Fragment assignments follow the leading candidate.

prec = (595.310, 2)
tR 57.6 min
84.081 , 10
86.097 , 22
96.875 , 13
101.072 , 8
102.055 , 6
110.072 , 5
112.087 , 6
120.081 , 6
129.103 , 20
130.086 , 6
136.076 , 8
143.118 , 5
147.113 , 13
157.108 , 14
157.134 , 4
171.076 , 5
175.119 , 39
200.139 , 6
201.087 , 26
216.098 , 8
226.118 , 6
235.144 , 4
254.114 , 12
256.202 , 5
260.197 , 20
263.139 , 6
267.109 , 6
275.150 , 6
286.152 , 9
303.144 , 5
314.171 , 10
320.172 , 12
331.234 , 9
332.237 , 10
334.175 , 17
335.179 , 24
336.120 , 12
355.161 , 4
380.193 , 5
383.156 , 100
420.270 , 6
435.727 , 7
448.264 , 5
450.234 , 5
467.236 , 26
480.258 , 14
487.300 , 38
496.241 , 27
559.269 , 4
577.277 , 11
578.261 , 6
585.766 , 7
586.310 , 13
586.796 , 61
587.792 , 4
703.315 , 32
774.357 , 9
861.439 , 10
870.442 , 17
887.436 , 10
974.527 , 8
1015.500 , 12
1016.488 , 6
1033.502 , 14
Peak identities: y1 +R (175.12), y4 +AIQ (487.30), y8 (870.44), y8²⁺ (435.73), y9 +Y (1033.50), b2 +RY (320.17), b6 (703.32), b7 +A (774.36), b8 +I (887.44), b9 +Q (1015.50), y1-H2O (157.11), y2-NH3 (286.15), y9-NH3 (1016.49), b2-NH3 (303.14), prec-H2O²⁺ (586.31), prec-NH3²⁺ (586.80), immonium L/I (86.10), immonium Q (101.07), immonium R-NH3 (112.09), immonium Y (136.08)
Interpretation: RYPGNDAIQR [99%]
Modified residues: none | Observed mass: 1188.605 Da | Peptide ends: one end was not made by the enzyme | Residues whose order the peaks leave open: P3-D6

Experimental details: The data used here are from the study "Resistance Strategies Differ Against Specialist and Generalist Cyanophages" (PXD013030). Experimental condition: organism: Synechococcus; treatment: cyanophage infection. Enzyme used for proteolysis: trypsin. Spectra were recorded on Q Exactive using HCD fragmentation.